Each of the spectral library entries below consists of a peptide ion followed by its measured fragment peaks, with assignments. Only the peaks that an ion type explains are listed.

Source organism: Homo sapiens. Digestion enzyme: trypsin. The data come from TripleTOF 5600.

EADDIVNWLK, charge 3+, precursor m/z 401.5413
(84.082, 1) [immonium K-NH3]
(86.097, 7) [immonium L/I]
(129.102, 2) [y1-H2O]
(130.086, 1) [y1-NH3]
(147.113, 3) [y1]
(159.091, 3) [immonium W]
(183.076, 4) [b2-H2O]
(201.087, 1) [b2]
(214.120, 3) [int. VN]
(231.063, 4) [int. DD]
(260.200, 11) [y2]
(273.136, 8) [int. NW-CO]
(280.668, 2) [y4^2]
(298.104, 10) [b3-H2O]
(301.132, 13) [int. NW]
(302.102, 2) [int. ADD]
(316.114, 2) [b3]
(321.688, 1) [y5-NH3^2]
(330.200, 4) [y5^2]
(344.147, 1) [int. DDI]
(413.131, 24) [b4-H2O]
(414.216, 9) [int. NWL]
(431.144, 20) [b4]
(446.280, 13) [y3]
(493.258, 2) [y8-NH3^2]
(516.235, 17) [a5]
(526.216, 8) [b5-H2O]
(543.292, 13) [y4-NH3]
(544.230, 24) [b5]
(560.321, 100) [y4]
(642.368, 4) [y5-NH3]
(659.389, 27) [y5]
Chance of being right: 99%

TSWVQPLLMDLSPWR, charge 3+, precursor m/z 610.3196
(86.095, 47) [immonium L/I]
(175.122, 20) [y1]
(375.172, 42) [b3]
(441.218, 29) [y3-NH3]
(458.244, 27) [y3]
(545.290, 100) [y4]
(584.289, 20) [b5-H2O]
(658.358, 67) [y5]
(699.347, 33) [b6]
(773.384, 57) [y6]
(812.417, 47) [b7]
(904.446, 61) [y7]
(925.497, 20) [b8]
Chance of being right: 99%

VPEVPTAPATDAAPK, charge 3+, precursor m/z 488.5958
(129.104, 16) [y1-H2O]
(244.166, 28) [y2]
(315.207, 16) [y3]
(326.175, 82) [b3]
(369.212, 33) [y4-NH3]
(385.172, 28) [int. PATD]
(385.708, 76) [y8^2]
(397.246, 25) [a4]
(425.240, 36) [b4]
(501.270, 17) [y5]
(524.273, 14) [int. PEVPT]
(527.250, 33) [int. PATDAA]
(602.312, 50) [y6]
(605.333, 53) [b6-H2O]
(623.336, 33) [b6]
(694.369, 44) [b7]
(752.395, 20) [y8-H2O]
(770.403, 100) [y8]
(841.428, 16) [y9]
(862.480, 11) [b9]
Chance of being right: 99%